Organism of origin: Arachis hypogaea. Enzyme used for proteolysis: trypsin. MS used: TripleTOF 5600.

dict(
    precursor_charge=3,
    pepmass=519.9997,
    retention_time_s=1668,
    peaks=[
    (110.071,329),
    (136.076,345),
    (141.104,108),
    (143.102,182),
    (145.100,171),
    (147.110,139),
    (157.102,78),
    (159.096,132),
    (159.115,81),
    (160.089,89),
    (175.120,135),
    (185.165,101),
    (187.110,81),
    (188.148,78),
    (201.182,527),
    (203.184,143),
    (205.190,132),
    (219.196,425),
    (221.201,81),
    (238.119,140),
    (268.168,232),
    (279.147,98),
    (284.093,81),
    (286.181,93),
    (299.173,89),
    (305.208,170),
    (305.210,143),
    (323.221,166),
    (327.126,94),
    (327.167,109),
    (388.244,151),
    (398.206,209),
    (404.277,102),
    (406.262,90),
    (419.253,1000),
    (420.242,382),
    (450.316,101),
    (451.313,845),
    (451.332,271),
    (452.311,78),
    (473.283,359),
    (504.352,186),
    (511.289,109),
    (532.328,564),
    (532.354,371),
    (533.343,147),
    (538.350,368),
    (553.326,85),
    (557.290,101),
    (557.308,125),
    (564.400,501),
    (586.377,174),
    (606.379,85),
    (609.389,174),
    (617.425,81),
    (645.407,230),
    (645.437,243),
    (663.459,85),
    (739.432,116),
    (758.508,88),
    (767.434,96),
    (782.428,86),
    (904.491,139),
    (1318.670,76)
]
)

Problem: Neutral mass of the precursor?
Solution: (m/z − 1.00728) × 3 = 1556.977 Da.

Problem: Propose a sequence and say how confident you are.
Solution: VSVVPSAAALVIK[iTRAQ8plex], probability 99%

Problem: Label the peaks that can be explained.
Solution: y1 (451.31) | y2 (564.40) | y3 (663.46) | b2 (187.11) | b3 (286.18) | b9 (782.43) | b3-H2O (268.17) | a2 (159.12) | intact tag (305.21)